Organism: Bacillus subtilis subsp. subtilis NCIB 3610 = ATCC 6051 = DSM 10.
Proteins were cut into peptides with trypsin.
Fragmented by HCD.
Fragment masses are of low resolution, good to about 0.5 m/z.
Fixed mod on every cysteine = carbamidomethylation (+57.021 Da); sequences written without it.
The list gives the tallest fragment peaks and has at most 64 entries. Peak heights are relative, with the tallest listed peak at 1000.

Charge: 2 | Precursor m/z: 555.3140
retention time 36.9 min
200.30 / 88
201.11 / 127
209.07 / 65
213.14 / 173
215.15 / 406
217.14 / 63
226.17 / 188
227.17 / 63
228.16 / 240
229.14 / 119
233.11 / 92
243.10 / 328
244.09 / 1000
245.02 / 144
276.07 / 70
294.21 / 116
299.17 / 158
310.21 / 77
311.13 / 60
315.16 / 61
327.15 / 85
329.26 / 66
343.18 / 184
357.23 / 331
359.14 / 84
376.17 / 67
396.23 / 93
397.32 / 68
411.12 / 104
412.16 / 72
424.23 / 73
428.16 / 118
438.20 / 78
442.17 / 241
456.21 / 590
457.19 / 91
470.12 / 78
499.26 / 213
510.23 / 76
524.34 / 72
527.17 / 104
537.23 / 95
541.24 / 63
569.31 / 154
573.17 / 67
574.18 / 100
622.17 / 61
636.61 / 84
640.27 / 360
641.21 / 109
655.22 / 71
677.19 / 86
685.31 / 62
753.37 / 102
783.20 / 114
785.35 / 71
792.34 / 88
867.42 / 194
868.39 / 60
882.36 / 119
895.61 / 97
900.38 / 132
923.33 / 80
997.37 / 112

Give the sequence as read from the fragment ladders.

The precursor appears at m/z 555.3140 with charge 2+; its neutral mass is 1108.613 Da.

y ladder from the C-terminus, baseline water + proton = 19.018:
y2 244.09: +225.07 = tentatively K/Q + P, order unknown
y3 359.14: +115.05 = D
y4 456.21: +97.07 = P
y5 569.31: +113.10 = L/I
y6 640.27: +70.96 = A
y7 753.37: +113.10 = L/I
y8 867.42: +114.05 = N
From: last y ion; to: whole peptide (MH+); difference: 242.20 = tentatively E + L/I, or K/Q + N, order unknown

From a start of one proton (1.007), the b ions read from the N-terminal end:
b2 243.10: +242.09 = tentatively E + L/I, or K/Q + N, order unknown
b3 357.23: +114.13 = N
b4 470.12: +112.89 = L/I
b5 541.24: +71.12 = A

So far the sequence reads <gap 242.09>NLALPD<gap 225.07>, with masses in place of the unread parts. Any L could be I.

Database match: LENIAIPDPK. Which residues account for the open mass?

- LE: calculated 242.127, observed 242.09
- PK: calculated 225.148, observed 225.07
Its calculated mass is 1108.613 Da, and the precursor gives 1108.613.

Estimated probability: 99%
Peak identities:
244.09,y(2)
359.14,y(3)
456.21,y(4)
569.31,y(5)
640.27,y(6)
753.37,y(7)
867.42,y(8)
243.10,b(2)
357.23,b(3)
470.12,b(4)
541.24,b(5)
226.17,y(2)-H2O
438.20,y(4)-H2O
524.34,b(5)-NH3
215.15,a(2)
329.26,a(3)
442.17,a(4)
457.19,y(4) 13C
641.21,y(6) 13C
868.39,y(8) 13C